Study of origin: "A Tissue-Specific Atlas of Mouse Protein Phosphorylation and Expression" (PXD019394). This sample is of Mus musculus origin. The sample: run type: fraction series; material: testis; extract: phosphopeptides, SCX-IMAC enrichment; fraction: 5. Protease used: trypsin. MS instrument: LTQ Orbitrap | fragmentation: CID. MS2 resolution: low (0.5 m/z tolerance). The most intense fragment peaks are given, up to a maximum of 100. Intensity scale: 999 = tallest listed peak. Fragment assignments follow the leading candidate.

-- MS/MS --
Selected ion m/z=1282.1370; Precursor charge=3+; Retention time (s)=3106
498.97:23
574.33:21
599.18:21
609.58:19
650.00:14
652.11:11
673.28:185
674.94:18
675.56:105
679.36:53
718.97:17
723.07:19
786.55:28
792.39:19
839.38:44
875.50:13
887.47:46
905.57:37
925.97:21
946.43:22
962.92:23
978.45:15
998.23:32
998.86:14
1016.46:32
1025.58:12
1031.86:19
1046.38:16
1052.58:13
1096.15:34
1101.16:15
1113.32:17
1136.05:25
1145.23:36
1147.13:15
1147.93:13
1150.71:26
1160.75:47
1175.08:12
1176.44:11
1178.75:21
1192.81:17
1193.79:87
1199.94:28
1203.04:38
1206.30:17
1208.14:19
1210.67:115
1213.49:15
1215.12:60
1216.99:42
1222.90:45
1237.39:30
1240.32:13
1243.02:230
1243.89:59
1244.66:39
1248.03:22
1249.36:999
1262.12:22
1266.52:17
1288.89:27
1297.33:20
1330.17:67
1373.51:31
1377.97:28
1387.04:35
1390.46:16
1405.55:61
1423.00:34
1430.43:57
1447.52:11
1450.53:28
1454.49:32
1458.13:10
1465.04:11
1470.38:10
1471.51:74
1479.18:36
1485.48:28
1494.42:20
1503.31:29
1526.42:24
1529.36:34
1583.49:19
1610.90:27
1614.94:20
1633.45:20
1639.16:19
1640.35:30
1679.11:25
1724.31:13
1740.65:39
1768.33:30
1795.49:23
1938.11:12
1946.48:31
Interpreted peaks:
y6: 673.28
y7 +L: 786.55
y8 +T: 887.47
y9 +E: 1016.46
y10(2+) +M: 574.33
y12(2+) +MA: 675.56
y16(2+): 905.57
y17(2+) +D: 962.92
y21(2+): 1193.79
y29(2+): 1740.65
b5: 679.36
b6 +C[Carbamidomethyl]: 839.38
y21-H3PO4(2+): 1145.23
y26-H3PO4(2+): 1454.49
prec-H3PO4(3+): 1249.36
First choice: NSYWQC[Carbamidomethyl]SEC[Carbamidomethyl]DQAGS[Phospho]S[Phospho]DMEAEMAMETLPDGTKR
P(correct): 0.95
Mods: carbamidomethylation on C6, carbamidomethylation on C9, phosphorylation on S14 and phosphorylation on S15 | Bonds covered: 12 of 31 | Neutral mass: 3843.389 Da